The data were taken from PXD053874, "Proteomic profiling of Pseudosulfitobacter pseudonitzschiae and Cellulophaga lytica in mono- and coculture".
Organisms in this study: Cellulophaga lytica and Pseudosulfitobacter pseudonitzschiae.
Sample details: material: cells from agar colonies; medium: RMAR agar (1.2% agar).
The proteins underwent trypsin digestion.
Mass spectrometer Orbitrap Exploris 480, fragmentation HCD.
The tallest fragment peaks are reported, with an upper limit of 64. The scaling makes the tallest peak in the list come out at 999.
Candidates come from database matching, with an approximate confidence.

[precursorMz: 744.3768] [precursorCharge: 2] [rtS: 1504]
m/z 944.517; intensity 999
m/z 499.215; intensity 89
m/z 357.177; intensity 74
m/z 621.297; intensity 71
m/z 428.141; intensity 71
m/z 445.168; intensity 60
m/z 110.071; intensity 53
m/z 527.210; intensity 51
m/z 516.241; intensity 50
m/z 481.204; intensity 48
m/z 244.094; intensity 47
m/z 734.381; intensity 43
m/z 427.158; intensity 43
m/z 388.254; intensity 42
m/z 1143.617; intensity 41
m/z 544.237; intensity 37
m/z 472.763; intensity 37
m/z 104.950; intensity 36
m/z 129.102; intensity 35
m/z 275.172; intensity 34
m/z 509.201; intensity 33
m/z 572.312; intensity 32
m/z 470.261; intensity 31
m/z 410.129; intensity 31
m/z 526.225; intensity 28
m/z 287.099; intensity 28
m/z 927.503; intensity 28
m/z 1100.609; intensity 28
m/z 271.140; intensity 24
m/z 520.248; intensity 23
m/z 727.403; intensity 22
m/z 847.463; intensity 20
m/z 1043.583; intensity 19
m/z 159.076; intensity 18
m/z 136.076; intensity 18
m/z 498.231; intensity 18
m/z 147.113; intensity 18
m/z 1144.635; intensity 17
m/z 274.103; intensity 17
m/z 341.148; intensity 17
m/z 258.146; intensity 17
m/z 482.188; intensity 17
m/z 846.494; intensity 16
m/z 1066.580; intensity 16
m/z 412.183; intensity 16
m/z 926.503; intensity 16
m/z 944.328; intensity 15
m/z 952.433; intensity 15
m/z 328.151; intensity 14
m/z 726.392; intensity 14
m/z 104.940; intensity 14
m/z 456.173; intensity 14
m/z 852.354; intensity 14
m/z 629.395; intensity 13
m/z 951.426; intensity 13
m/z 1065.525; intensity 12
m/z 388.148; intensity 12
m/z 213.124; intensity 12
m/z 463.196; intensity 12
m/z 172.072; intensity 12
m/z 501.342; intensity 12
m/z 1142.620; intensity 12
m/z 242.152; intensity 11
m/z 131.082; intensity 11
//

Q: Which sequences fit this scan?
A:
1. SADNGVPLLTSSNGR [99%]

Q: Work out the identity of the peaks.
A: 520.25 is y5, 621.30 is y6 +T, 734.38 is y7 +L, 847.46 is y8 +L, 944.52 is y9 +P, 472.76 is y9²⁺, 1043.58 is y10 +V, 1100.61 is y11 +G, 159.08 is b2 +SA, 274.10 is b3 +D, 388.15 is b4 +N, 445.17 is b5 +G, 544.24 is b6 +V, 926.50 is y9-H2O, 427.16 is b5-H2O, 428.14 is b5-NH3, 526.23 is b6-H2O, 527.21 is b6-NH3, 131.08 is a2, 516.24 is a6, 172.07 is int(NG), 271.14 is int(NGV), 287.10 is int(DNG)

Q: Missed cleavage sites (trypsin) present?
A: It has none.

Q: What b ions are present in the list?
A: b2, b3, b4, b5 and b6.

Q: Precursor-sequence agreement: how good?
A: The calculated m/z comes out at 744.3761, for an error of +1.0 ppm.